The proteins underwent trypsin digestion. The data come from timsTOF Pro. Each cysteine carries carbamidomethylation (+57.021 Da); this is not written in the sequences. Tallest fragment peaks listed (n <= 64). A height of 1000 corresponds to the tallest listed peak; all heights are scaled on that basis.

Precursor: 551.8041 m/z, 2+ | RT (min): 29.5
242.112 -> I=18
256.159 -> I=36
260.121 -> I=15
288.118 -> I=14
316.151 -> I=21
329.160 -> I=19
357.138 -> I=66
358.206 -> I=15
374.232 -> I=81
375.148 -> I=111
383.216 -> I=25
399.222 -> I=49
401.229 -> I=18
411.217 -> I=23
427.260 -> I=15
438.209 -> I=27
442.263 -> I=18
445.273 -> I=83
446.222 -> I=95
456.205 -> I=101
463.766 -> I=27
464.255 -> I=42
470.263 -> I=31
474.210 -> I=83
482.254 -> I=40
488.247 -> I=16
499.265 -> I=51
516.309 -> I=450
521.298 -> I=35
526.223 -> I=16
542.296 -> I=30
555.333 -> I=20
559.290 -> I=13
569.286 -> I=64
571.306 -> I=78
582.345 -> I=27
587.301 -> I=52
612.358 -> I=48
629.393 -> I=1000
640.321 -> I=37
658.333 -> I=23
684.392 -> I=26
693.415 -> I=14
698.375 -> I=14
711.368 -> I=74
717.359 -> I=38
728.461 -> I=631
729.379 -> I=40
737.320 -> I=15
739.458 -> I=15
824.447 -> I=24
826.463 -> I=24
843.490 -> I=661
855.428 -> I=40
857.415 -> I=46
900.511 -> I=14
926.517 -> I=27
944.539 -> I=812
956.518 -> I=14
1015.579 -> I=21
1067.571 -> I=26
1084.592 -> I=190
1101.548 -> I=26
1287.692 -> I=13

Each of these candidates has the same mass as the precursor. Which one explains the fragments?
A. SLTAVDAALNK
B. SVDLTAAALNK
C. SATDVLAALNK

Final answer: C, SATDVLAALNK. Matched b and y ions: 8 for A, 7 for B and 14 for C.

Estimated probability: 99%
Marked peaks: b3-18 242.112; b3 260.121; int ATD 288.118; b4-18 357.138; y3 374.232; b4 375.148; int DVLA 399.222; y4-18 427.260; y4 445.273; a5 446.222; b5-18 456.205; y9-18(2+) 463.766; y9-17(2+) 464.255; b5 474.210; y5 516.309; b6-18 569.286; b6 587.301; y6-17 612.358; y6 629.393; b7-18 640.321; b7 658.333; b8-18 711.368; y7 728.461; b8 729.379; b9-18 824.447; y8-17 826.463; y8 843.490; y9-18 926.517; y9 944.539; b10 956.518; y10 1015.579